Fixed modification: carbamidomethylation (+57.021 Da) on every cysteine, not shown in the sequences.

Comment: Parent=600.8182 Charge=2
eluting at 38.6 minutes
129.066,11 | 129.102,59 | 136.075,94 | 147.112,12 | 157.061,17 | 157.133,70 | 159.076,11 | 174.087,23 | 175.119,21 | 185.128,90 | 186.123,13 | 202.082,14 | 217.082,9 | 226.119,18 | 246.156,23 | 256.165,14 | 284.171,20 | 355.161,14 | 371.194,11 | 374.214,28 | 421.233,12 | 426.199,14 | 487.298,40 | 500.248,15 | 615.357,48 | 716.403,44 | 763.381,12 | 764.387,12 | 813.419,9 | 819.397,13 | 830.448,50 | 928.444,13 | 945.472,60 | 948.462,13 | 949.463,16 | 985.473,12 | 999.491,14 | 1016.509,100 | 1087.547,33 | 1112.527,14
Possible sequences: {"LAADNTQLQAR": "99%"}
Elemental formula: C49H85N17O18 | Theoretical neutral mass: 1199.6258 Da | Mass error: -3.3 ppm | Matched intensity: 61% | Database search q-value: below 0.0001 | Measured neutral mass: 1199.622 Da
Identified fragments: y9 at 1016.509, b2 at 185.128, a2 at 157.133, y8 at 945.472, y7 at 830.448, y5 at 615.357, y6 at 716.403, y4 at 487.298, y10 at 1087.547, y3 at 374.214, y2 at 246.156, y1 at 175.119, y9-NH3^2 at 500.248, b3 at 256.165, y9-NH3 at 999.491, y8-NH3 at 928.444, b4 at 371.194, y7-NH3 at 813.419

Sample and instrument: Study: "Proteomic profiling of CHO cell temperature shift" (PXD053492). Sampled organism(s): Cricetulus griseus. Sample conditions: strain: CHO-K1 (monoclonal antibody producing); material: cells; medium: SFM-II; treatment: 37 °C (no shift). Digestion was done with trypsin. Tandem mass spectra were obtained on Orbitrap Eclipse by means of HCD fragmentation.